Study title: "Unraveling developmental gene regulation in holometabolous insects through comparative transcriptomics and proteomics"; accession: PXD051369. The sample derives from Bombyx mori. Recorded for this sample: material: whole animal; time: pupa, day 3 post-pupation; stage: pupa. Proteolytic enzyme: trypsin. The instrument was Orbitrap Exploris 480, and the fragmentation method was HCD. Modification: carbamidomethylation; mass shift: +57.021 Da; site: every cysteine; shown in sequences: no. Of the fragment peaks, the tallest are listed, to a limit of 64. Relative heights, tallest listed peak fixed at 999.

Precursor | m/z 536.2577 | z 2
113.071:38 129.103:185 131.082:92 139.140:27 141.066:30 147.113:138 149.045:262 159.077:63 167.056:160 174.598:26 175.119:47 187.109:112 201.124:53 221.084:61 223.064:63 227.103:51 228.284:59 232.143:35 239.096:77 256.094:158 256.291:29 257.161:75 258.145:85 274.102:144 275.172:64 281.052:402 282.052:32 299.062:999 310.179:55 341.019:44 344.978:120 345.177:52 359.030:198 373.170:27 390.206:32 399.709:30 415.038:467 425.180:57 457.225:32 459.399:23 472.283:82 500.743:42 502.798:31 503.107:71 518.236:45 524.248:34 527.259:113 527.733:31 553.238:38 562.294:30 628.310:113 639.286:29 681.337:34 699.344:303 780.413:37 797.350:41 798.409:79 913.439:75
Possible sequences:
1) ASDVATHDQK (almost certain)
Modified residues: none; Monoisotopic mass: 1070.4993 Da; Precursor error: +1.5 ppm; Intensity explained: 36%; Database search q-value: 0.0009; Neutral mass: 1070.501 Da; Stretches of unproven order: none
Identified fragments:
147.113 → y1
275.172 → y2
390.206 → y3
527.259 → y4
628.310 → y5
699.344 → y6
798.409 → y7
399.709 → y7(2+)
913.439 → y8
457.225 → y8(2+)
500.743 → y9(2+)
159.077 → b2
274.102 → b3
373.170 → b4
797.350 → b8
129.103 → y1-H2O
257.161 → y2-H2O
258.145 → y2-NH3
681.337 → y6-H2O
780.413 → y7-H2O
141.066 → b2-H2O
256.094 → b3-H2O
131.082 → a2
345.177 → a4
527.733 → p-NH3(2+)
425.180 → internal ATHD